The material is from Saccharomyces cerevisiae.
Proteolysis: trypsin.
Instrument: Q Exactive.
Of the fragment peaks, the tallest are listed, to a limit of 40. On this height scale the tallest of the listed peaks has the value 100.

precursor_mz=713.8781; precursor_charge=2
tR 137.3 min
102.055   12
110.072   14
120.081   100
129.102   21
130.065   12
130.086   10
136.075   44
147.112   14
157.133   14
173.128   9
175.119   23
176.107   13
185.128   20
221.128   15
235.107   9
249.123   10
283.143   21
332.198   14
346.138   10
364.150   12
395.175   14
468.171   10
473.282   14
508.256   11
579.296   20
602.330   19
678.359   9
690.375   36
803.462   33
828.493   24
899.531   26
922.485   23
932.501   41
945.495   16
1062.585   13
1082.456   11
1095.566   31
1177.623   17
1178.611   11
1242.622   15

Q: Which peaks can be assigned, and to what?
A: 175.119 (y1 +R), 690.375 (y6), 803.462 (y7 +I), 932.501 (y8 +E), 1095.566 (y9 +Y), 1242.622 (y10 +F), 185.128 (b2 +IA), 332.198 (b3 +F), 157.133 (a2), 102.055 (imm. E), 120.081 (imm. F), 136.075 (imm. Y)

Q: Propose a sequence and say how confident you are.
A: IAFYEISSEVIR
Confidence: fairly confident, 90%
Competing matches: none in contention

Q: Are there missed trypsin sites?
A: No.